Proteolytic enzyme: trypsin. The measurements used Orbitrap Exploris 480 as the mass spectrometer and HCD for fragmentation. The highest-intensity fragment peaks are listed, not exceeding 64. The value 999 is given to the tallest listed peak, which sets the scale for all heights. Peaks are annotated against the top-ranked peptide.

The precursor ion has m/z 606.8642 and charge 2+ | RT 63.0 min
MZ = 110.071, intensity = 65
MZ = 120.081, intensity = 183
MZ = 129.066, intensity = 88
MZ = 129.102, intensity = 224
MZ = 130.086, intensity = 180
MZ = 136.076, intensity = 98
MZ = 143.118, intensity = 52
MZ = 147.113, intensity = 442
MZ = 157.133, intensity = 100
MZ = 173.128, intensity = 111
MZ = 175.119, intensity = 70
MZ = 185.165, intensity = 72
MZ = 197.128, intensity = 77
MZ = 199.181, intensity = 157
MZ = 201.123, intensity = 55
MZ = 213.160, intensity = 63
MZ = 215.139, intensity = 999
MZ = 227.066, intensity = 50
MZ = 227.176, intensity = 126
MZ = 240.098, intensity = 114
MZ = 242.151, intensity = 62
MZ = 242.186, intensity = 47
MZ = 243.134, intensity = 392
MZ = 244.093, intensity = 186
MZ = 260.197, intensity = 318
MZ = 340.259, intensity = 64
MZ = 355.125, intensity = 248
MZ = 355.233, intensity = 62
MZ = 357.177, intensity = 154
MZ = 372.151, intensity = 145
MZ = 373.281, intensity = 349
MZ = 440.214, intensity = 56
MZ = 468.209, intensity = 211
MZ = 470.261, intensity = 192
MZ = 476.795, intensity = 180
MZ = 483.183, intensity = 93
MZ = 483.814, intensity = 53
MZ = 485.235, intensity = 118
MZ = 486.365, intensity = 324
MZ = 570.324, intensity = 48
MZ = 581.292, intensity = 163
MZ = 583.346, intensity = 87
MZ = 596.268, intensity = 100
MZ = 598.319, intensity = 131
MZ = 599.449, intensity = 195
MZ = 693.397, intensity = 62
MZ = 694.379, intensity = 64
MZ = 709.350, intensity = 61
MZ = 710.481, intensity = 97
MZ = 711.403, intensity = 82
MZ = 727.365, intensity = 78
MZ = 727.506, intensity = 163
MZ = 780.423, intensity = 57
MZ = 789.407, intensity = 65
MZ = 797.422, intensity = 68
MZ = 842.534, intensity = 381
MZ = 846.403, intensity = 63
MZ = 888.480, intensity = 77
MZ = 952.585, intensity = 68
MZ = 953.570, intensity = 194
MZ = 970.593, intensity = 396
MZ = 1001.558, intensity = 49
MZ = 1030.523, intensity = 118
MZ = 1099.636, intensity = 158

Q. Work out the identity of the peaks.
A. 129.102 is y1-18; 130.086 is y1-17; 147.113 is y1; 199.181 is internal-LL-28; 215.139 is a2; 227.176 is internal-LL; 242.151 is internal-QL; 242.186 is y2-18; 243.134 is b2; 244.093 is internal-QD; 260.197 is y2; 340.259 is internal-LLL; 355.233 is internal-QLL; 357.177 is internal-DQL; 372.151 is internal-QDQ; 373.281 is y3; 468.209 is b4-18; 470.261 is internal-DQLL; 476.795 is y8-18^2; 485.235 is internal-QDQL; 486.365 is y4; 596.268 is b5-18; 599.449 is y5; 709.350 is b6-18; 710.481 is y6-17; 727.365 is b6; 727.506 is y6; 842.534 is y7; 952.585 is y8-18; 953.570 is y8-17; 970.593 is y8; 1099.636 is y9

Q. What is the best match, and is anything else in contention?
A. LEQDQLLLLK
Est. probability: 0.99